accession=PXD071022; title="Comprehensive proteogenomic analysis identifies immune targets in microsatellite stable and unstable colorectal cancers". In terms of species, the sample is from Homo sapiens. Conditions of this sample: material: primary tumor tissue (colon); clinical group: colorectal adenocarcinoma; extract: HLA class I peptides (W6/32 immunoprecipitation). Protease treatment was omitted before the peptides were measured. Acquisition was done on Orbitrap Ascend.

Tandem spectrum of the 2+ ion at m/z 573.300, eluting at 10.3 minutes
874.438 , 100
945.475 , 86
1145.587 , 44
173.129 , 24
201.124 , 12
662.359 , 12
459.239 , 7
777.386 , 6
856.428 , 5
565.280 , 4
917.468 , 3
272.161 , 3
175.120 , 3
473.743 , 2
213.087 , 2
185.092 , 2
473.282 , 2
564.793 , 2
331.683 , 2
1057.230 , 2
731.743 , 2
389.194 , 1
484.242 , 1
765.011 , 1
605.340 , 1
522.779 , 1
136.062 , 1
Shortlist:
  TVAPDGSQSKR (confident)
Modifications: none
Share of listed intensity explained: 93%
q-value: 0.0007
Protein match: Protein naked cuticle homolog 1 (NKD1, Q969G9)
Protein positions: 186-196
Measured neutral mass: 1144.585 Da
Residues the ladder does not order: S7-K10
Ion assignments:
874.438	y8
945.475	y9
1145.587	precursor
173.129	a2
201.124	b2
662.359	y6
777.386	y7
856.428	y8-H2O
272.161	b3
175.120	y1
213.087	internal-PD
185.092	internal-PD-CO
564.793	precursor-NH3^2
331.683	y6^2
389.194	y7^2
484.242	b5
605.340	y5
522.779	y10^2